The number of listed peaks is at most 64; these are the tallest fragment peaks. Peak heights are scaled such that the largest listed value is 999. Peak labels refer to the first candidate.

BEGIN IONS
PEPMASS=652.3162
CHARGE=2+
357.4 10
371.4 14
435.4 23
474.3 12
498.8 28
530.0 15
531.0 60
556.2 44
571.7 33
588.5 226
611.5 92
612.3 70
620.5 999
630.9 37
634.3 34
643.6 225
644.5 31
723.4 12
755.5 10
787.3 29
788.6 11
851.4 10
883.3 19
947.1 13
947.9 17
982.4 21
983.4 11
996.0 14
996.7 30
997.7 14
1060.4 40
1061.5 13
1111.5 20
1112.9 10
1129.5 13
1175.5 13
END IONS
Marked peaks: 787.3 (y6); 1060.4 (y8 +LC(+57.02)); 588.5 (y9++ +D); 982.4 (b8); 1129.5 (b9 +M(+15.99)); 556.2 (b9-H2O++); 983.4 (b8 13C); 1061.5 (y8 13C)
Peptide call: KDLC(+57.02)NTHLM(+15.99)R (99%)
Mods: carbamidomethylation on C4 and oxidation on M9; Molecular formula: C52H90N18O17S2; Monoisotopic mass: 1302.6173 Da; Protein's organism: Homo sapiens; Precursor neutral mass: 1302.618 Da

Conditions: organism=Homo sapiens. Recorded for this sample: strain: MCF-7; material: cells; extract: immunoprecipitate, in-gel trypsin digest. The sample was digested using trypsin. Low-resolution MS/MS; allow 0.5 m/z on fragment masses.